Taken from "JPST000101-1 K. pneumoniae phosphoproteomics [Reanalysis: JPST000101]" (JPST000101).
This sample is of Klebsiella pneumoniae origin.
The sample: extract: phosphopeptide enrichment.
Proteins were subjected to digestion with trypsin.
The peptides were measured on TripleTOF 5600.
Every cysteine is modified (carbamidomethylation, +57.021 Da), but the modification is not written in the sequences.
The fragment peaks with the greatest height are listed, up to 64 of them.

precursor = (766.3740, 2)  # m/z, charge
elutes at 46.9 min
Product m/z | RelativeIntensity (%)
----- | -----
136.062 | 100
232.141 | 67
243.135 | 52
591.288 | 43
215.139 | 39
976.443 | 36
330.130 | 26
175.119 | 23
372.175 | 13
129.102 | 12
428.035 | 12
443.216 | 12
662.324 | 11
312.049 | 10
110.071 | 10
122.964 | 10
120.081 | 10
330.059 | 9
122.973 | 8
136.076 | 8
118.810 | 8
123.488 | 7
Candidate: IEEALGEQAPFN[Deamidated]GR 0.99
Molecular formula: C66H102N18O24
Mass error: +1.3 ppm
Explained intensity: 63%
Cleavages seen: 8 of 13
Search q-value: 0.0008
Species: Klebsiella pneumoniae
Observed mass: 1530.733 Da
Residues the ladder does not order: I1-E2, G6-Q8, P10-N12
Matched peaks: 232.14 (y2) | 243.14 (b2) | 591.29 (y5) | 215.14 (a2) | 976.44 (y9) | 330.13 (int. EEA) | 175.12 (y1) | 372.18 (b3) | 443.22 (b4) | 662.32 (y6) | 120.08 (imm F)